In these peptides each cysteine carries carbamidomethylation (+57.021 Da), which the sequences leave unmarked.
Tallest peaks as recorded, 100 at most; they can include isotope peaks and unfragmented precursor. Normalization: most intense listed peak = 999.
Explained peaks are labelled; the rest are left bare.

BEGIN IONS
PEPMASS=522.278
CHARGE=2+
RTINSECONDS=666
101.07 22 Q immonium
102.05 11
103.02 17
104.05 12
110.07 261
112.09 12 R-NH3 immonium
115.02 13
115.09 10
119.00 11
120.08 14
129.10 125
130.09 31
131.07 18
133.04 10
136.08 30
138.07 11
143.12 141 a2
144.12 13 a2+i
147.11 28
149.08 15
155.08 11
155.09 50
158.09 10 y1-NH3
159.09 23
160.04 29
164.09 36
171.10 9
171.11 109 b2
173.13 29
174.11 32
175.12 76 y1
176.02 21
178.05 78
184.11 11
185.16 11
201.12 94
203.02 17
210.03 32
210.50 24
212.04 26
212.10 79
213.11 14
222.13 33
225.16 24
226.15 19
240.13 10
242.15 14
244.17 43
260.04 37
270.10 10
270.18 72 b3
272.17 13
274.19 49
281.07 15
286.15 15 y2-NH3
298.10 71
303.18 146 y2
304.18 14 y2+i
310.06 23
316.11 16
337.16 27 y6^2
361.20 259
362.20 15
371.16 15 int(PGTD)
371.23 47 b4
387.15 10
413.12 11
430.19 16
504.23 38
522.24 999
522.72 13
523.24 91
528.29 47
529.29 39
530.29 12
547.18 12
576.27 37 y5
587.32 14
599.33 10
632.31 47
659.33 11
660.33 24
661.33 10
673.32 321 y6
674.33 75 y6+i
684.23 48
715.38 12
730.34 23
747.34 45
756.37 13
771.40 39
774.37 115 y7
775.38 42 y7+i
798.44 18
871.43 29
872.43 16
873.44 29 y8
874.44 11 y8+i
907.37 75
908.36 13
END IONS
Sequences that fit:
1. GLVTPGTDQR	0.99
Chemical formula: C43H74N14O16 | Calculated monoisotopic mass: 1042.5407 Da | Intensity explained: 27% | Bond coverage: 6 of 9 | Protein: Glutamine rich 2 (Qrich2, A0A140LIY9) | Taxon: Mus musculus | Order not shown by the fragments: G1-L2, G6-D8

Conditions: The specimen is from Mus musculus. Sample conditions: strain: C57BL/6; material: testis lysate; treatment: anti-TSSK2 immunoprecipitation; extract: co-immunoprecipitation on Protein G beads. Peptides were generated by digestion with trypsin. Instrument: Q Exactive HF, HCD.